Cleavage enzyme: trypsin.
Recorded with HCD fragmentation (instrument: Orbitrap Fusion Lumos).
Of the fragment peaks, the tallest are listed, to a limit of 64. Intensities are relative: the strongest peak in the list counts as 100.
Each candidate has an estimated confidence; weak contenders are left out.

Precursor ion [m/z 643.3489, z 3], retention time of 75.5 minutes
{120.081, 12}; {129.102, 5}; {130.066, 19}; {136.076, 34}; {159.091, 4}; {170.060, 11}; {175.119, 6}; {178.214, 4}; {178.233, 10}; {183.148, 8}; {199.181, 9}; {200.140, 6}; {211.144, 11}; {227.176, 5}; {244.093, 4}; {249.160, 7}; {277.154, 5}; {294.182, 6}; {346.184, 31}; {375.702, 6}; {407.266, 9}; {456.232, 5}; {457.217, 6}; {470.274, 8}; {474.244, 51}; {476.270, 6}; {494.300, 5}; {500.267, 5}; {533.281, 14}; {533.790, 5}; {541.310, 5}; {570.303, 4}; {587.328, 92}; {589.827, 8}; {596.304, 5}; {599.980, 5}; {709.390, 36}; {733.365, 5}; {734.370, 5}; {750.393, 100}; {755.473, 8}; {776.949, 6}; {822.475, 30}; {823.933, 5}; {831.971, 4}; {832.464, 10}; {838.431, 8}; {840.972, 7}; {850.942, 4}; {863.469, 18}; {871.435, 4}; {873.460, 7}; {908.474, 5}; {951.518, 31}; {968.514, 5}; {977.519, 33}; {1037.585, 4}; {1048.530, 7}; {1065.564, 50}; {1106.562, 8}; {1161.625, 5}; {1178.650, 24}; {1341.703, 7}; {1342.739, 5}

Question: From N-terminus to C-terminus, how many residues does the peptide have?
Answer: 17 amino acid residues.

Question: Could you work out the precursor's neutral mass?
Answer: It comes to 1927.025 Da, via (m/z − 1.00728) × 3.

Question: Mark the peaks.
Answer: [(175.12, "y1 +R"), (346.18, "y3 +GN"), (474.24, "y4 +Q"), (587.33, "y5 +L"), (750.39, "y6 +Y"), (375.70, "y6^2"), (863.47, "y7 +L"), (977.52, "y8 +N"), (1106.56, "y9 +E"), (211.14, "b2 +IP"), (407.27, "b4 +PV"), (494.30, "b5 +S"), (709.39, "b7 +TN"), (822.48, "b8 +L"), (951.52, "b9 +E"), (1065.56, "b10 +N"), (1178.65, "b11 +L"), (1341.70, "b12 +Y"), (456.23, "y4-18"), (457.22, "y4-17"), (570.30, "y5-17"), (733.37, "y6-17"), (850.94, "y15-17^2"), (1048.53, "b10-17"), (1161.63, "b11-17"), (183.15, "a2"), (244.09, "int EN"), (249.16, "int LY-28"), (277.15, "int LY"), (294.18, "int PPV"), (596.30, "int PPVSTN"), (136.08, "imm(Y)")]

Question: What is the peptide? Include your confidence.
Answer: IPPVSTNLENLYLQGNR
Confidence in the match: high
Next best: none close

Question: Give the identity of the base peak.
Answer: The signal at m/z 750.393 is annotated y6: the last 6 residues (YLQGNR), charge 1+.

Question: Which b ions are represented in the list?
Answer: b2, b4, b5, b7, b8, b9, b10, b11 and b12.